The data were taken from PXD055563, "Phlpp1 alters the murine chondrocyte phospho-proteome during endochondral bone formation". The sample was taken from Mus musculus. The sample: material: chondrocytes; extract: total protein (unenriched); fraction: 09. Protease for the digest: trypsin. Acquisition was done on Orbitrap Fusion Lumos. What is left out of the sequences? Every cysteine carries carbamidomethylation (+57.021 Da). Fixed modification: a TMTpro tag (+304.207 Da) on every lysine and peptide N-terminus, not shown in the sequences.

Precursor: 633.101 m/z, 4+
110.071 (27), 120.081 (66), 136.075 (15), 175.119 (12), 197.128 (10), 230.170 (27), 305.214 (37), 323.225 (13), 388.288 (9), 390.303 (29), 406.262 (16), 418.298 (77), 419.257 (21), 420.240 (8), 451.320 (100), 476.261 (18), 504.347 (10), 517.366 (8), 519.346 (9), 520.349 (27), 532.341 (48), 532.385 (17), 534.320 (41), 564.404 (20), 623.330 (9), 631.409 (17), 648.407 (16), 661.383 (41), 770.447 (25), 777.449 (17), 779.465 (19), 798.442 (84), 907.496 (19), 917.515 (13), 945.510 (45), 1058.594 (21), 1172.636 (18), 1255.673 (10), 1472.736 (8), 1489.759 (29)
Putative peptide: LNEHFLNTTDFLDTIK [0.99]
Elemental formula: C103[13C]14H183N23[15N]4O34
Calculated mass: 2528.3772 Da
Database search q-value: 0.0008
Residues the ladder does not order: T8-D10, F11-T14
Assigned peaks: 110.07 -> imm(H) | 120.08 -> imm(F) | 305.21 -> whole tag | 390.30 -> a(1) | 418.30 -> b(1) | 451.32 -> y(1) | 504.35 -> a(2) | 532.34 -> b(2) | 564.40 -> y(2) | 661.38 -> b(3) | 770.45 -> a(4) | 798.44 -> b(4) | 917.52 -> a(5) | 945.51 -> b(5) | 1058.59 -> b(6) | 1172.64 -> b(7) | 1255.67 -> b(8)-H2O | 1472.74 -> b(10)-NH3 | 1489.76 -> b(10)